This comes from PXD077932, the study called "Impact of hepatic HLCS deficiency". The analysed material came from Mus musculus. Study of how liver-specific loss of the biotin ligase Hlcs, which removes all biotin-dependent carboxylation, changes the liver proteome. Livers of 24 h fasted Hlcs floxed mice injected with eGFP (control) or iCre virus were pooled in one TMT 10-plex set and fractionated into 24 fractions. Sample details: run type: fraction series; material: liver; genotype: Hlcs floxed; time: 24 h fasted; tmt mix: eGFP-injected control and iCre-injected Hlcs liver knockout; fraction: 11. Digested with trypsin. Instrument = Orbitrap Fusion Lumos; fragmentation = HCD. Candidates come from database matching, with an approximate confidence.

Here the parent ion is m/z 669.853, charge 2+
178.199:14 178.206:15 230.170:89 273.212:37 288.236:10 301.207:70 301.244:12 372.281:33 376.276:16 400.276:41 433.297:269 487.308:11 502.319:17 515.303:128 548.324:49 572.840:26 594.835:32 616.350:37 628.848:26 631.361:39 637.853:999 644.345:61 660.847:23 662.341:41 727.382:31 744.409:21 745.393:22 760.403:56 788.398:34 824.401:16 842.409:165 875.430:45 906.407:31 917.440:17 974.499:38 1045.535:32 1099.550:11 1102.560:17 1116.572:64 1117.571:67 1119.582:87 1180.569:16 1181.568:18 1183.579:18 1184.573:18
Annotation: 230.170 intact tag | 273.212 a1+ | 301.207 b1+ | 372.281 a2+ | 376.276 y1+ | 400.276 b2+ | 433.297 y2+ | 487.308 a3+ | 515.303 b3+ | 548.324 y3+ | 616.350 a4+ | 631.361 y4-CH4SO+ | 637.853 precursor-CH4SO++ | 644.345 b4+ | 660.847 precursor-H2O++ | 727.382 b5-CH4SO+ | 760.403 y5-CH4SO+ | 824.401 y5+ | 842.409 b6-CH4SO+ | 875.430 y6-CH4SO+ | 906.407 b6+ | 974.499 y7-CH4SO+
What it could be:
* (tmt)-AVDEM(ox)N(deam)GK(tmt) 0.99
Precursor neutral mass: 1337.691 Da; Order not fixed by the main ion series: none